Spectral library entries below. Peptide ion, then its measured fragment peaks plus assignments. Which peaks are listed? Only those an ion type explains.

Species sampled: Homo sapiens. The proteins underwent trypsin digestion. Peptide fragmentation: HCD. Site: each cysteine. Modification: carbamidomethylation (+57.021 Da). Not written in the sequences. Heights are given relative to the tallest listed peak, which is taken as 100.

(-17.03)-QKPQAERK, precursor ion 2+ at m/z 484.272
(112.09; 2) <imm(R-NH3)>
(129.10; 75) <y1-H2O+>
(130.09; 2) <y1-NH3+>
(147.11; 3) <y1+>
(222.13; 7) <b2-H2O+>
(226.12; 8) <PQ internal>
(240.14; 47) <b2+>
(303.22; 8) <y2+>
(337.19; 2) <b3+>
(355.70; 2) <y6-H2O++>
(356.19; 2) <y6-NH3++>
(364.71; 100) <y6++>
(432.26; 3) <y3+>
(448.22; 3) <b4-NH3+>
(475.27; 7) <parent-H2O++>
(475.76; 13) <parent-NH3++>
(503.30; 21) <y4+>
(614.33; 3) <y5-NH3+>
(631.35; 18) <y5+>
(711.38; 4) <y6-NH3+>
(728.41; 62) <y6+>
Probability correct: 99%

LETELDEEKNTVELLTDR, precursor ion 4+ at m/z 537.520
(175.12; 43) <y1+>
(199.18; 10) <LL-CO internal>
(201.12; 3) <TV internal>
(215.14; 41) <a2+>
(227.18; 8) <LL internal>
(231.10; 8) <ET internal>
(243.13; 35) <b2+>
(244.13; 4) <y4-NH3++>
(290.14; 14) <y2+>
(344.18; 5) <b3+>
(391.19; 100) <y3+>
(455.21; 6) <b4-H2O+>
(504.28; 73) <y4+>
(586.31; 8) <b5+>
(617.36; 51) <y5+>
(701.33; 7) <b6+>
(728.40; 23) <y6-H2O+>
(746.40; 59) <y6+>
Probability correct: 90%

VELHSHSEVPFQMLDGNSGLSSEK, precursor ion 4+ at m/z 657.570
(110.07; 5) <imm(H)>
(120.08; 24) <imm(F)>
(129.10; 11) <y1-H2O+>
(130.09; 4) <y1-NH3+>
(147.11; 13) <y1+>
(201.12; 14) <a2+>
(217.14; 52) <PF-CO internal>
(229.12; 15) <b2+>
(245.13; 35) <PF internal>
(258.15; 5) <y2-H2O+>
(276.13; 4) <FQ internal>
(363.19; 17) <y3+>
(373.19; 76) <PFQ internal>
(450.22; 24) <y4+>
(460.22; 25) <b8++>
(500.75; 12) <b9-H2O++>
(504.23; 5) <PFQM internal>
(509.75; 57) <b9++>
(549.27; 4) <b10-H2O++>
(558.28; 46) <b10++>
(563.31; 10) <y5+>
(620.33; 31) <y6+>
(631.82; 15) <b11++>
(695.84; 37) <b12++>
(707.36; 25) <y7+>
(761.37; 12) <b13++>
(761.87; 14) <b13++ M+1>
(790.39; 12) <b7+>
(860.41; 4) <y9-H2O+>
(861.40; 10) <y9-NH3+>
(878.43; 20) <y9+>
(901.42; 13) <b8-H2O+>
(919.42; 32) <b8+>
(975.45; 5) <y10-H2O+>
(976.42; 17) <y10-NH3+>
(993.45; 40) <y10+>
(1018.50; 100) <b9+>
(1262.63; 9) <b11+>
Probability correct: 99%

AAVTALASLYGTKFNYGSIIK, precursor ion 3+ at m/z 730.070
(115.09; 50) <a2+>
(120.08; 27) <imm(F)>
(129.10; 27) <y1-H2O+>
(136.08; 44) <imm(Y)>
(143.08; 59) <b2+>
(147.11; 45) <y1+>
(173.13; 35) <VT-CO internal>
(185.13; 31) <AL internal>
(201.12; 52) <VT internal>
(242.15; 54) <b3+>
(254.15; 66) <AVT-H2O internal>
(260.20; 32) <y2+>
(272.16; 33) <AVT internal>
(286.18; 28) <TAL internal>
(325.19; 35) <b4-H2O+>
(343.20; 43) <b4+>
(396.23; 32) <b5-H2O+>
(414.24; 26) <b5+>
(517.34; 16) <y5+>
(527.32; 17) <b6+>
(695.88; 28) <y12++>
(752.42; 62) <y13++>
(795.94; 39) <y14++>
(831.46; 66) <y15++>
(887.99; 75) <y16++>
(923.51; 94) <y17++>
(941.52; 20) <y8+>
(974.02; 100) <y18++>
(1023.58; 19) <y19++>
(1170.66; 28) <y10+>
(1227.66; 64) <y11+>
(1390.74; 67) <y12+>
Probability correct: 99%